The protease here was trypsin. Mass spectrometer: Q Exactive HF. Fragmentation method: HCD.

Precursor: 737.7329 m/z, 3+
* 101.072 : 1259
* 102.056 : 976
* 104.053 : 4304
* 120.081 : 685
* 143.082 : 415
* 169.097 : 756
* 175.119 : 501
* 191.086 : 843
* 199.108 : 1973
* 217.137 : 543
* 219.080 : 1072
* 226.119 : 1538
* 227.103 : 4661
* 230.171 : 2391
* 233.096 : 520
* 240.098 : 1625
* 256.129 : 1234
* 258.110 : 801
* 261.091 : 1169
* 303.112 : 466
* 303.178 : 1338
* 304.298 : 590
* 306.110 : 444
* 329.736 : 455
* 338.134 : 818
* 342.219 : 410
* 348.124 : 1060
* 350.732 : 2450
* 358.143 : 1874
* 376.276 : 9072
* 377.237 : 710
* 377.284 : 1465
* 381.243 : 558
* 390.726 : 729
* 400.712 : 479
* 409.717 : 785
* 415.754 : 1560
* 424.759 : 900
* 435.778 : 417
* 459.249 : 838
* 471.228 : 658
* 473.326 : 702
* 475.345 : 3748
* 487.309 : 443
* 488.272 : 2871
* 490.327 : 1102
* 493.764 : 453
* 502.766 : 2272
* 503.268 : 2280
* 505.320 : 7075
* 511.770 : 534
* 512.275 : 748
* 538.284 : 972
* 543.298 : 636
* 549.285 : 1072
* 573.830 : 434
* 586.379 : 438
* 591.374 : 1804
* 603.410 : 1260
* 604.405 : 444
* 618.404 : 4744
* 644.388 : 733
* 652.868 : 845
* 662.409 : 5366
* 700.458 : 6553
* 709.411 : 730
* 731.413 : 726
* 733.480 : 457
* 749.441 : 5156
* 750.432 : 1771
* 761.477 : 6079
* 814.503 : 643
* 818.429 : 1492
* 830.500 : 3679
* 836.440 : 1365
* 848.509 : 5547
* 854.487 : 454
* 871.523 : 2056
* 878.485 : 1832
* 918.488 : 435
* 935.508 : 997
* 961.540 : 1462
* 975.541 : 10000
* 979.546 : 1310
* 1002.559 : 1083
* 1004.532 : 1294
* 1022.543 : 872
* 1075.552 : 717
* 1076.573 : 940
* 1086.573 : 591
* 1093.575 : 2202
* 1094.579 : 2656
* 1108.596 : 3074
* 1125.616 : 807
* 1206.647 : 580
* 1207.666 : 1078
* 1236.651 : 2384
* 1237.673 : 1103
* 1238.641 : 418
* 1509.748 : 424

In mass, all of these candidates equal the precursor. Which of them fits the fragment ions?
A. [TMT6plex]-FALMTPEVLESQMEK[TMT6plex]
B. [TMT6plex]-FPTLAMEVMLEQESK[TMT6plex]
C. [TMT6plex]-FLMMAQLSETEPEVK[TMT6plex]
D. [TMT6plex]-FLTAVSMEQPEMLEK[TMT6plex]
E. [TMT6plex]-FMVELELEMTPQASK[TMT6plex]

D, [TMT6plex]-FLTAVSMEQPEMLEK[TMT6plex]. In terms of matched b and y ions, the counts are 4 for A, 3 for B, 4 for C, 16 for D and 3 for E.

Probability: 0.99
Explained peaks:
975.541  y(6)
376.276  y(1)
505.320  y(2)
761.477  b(5)
848.509  b(6)
662.409  b(4)
749.441  y(4)
618.404  y(3)
227.103  internal PE
104.053  M immonium
830.500  b(6)-18
1108.596  b(8)
488.272  y(6)^2
230.171  tag ion
1236.651  b(9)
199.108  internal PE-28
358.143  internal PEM
878.485  y(5)
591.374  b(3)
240.098  internal EQ-18
226.119  internal QP
961.540  b(7)-18
979.546  b(7)
101.072  Q immonium
261.091  internal ME
490.327  b(2)
219.080  internal SM
348.124  internal SME
102.056  E immonium
191.086  internal SM-28
258.110  internal EQ
377.237  b(1)
120.081  F immonium
471.228  internal PEML
543.298  y(7)-18^2
1086.573  y(7)-17
233.096  internal ME-28
733.480  a(5)
487.309  y(2)-18